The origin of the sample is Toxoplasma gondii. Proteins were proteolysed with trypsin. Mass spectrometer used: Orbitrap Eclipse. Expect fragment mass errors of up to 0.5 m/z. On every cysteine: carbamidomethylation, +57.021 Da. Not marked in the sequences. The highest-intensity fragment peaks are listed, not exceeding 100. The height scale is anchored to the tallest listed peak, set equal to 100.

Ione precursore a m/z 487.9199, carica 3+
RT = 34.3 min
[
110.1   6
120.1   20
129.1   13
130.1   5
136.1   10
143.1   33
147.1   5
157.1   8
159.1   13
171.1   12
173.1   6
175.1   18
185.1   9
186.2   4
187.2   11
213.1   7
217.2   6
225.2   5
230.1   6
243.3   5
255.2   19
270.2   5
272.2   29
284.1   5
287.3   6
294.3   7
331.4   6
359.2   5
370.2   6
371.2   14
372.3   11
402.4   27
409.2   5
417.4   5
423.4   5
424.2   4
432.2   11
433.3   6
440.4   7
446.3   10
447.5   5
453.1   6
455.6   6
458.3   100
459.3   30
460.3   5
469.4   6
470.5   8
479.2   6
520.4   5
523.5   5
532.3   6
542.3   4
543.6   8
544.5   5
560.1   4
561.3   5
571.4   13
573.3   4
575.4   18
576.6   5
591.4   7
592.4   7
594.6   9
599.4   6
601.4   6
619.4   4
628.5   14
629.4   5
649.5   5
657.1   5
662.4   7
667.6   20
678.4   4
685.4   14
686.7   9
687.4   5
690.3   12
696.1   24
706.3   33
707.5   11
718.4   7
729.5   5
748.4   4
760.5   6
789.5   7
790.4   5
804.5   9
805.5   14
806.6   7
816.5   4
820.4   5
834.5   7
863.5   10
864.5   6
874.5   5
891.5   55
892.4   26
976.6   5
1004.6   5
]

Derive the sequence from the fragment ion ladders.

Precursor m/z = 487.9199, charge = 3+, neutral mass = 1460.738 Da.

Reading the y ions from the C-terminus, with water plus a proton (19.018) as the start:
y1 175.1: +156.1 = R
y2 272.2: +97.1 = P
y3 371.2: +99.0 = V
y4 458.3: +87.1 = S
y5 571.4: +113.1 = L/I
y6 628.5: +57.1 = G
y7 685.4: +56.9 = G
Subtract the last y ion from the whole peptide (MH+): 776.3 = an unread stretch

b series (read from the N-terminus; start 1.007, a proton):
b ion 129.1: +128.1 = a gap that may be K/Q, or A + G (this step gives no order)
b ion 432.2: +303.1 = a gap that may be F + R, or M(+15.99) + R (this step gives no order)
b ion 561.3: +129.1 = E
b ion 690.3: +129.0 = E
b ion 834.5: +144.2 = a gap that may be G + S (this step gives no order)
b ion 891.5: +57.0 = G
b ion 1004.6: +113.1 = L/I

From b 690.3, y 685.4 and the neutral mass: 87.1 = S

So far the sequence reads [128.1][303.1]EESGGLSVPR, with masses in place of the unread parts. Mass does not tell L from I, so L stands for either.

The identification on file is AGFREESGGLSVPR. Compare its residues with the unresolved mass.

- AG: calculated 128.059, observed 128.1
- FR: calculated 303.170, observed 303.1
Its calculated mass is 1460.737 Da, and the precursor gives 1460.738.

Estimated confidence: almost certain, 99%
Peak identities: 120.1 is imm. F, 129.1 is b2, 157.1 is y1-H2O, 175.1 is y1, 255.2 is y2-NH3, 272.2 is y2, 371.2 is y3, 432.2 is b4, 446.3 is b9(2+), 458.3 is y4, 459.3 is y4 M+1, 561.3 is b5, 571.4 is y5, 628.5 is y6, 629.4 is y6 M+1, 667.6 is y12(2+), 685.4 is y7, 690.3 is b6, 696.1 is y13(2+), 834.5 is b8, 891.5 is b9, 892.4 is b9 M+1, 1004.6 is b10